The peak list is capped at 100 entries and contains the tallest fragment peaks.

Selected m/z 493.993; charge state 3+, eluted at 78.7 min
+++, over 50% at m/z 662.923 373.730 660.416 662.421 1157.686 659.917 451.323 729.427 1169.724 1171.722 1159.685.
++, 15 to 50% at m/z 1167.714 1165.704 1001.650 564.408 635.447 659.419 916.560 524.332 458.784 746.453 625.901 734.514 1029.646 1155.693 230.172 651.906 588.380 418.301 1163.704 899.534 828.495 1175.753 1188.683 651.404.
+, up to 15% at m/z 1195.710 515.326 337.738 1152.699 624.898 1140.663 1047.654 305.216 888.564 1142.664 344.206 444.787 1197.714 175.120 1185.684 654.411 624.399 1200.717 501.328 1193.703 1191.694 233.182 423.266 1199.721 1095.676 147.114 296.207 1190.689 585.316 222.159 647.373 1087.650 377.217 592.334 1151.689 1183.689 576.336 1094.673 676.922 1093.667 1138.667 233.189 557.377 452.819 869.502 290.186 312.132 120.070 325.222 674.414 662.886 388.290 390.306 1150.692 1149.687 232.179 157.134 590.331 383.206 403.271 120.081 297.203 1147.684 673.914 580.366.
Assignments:
cleaved tag: 305.216
b(4)(2+): 373.730
a(1): 390.306
b(1): 418.301
b(5)(2+): 423.266
y(1): 451.323
b(6)(2+): 458.784
b(7)(2+): 515.326
b(2)-NH3: 557.377
y(2): 564.408
y(3): 635.447
b(4)-NH3: 729.427
y(4): 734.514
b(4): 746.453
b(5)-NH3: 828.495
a(6): 888.564
b(6)-NH3: 899.534
b(6): 916.560
a(7): 1001.650
b(7): 1029.646
Call: [TMTpro]-LRGDVAIK[TMTpro]
Probability correct: 0.70
Alternative assignments: n/a

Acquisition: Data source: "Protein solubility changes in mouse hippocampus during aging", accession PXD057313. Sample species: Mus musculus. Protein cleavage by trypsin. MS2 spectra: HCD, acquired on Orbitrap Exploris 480.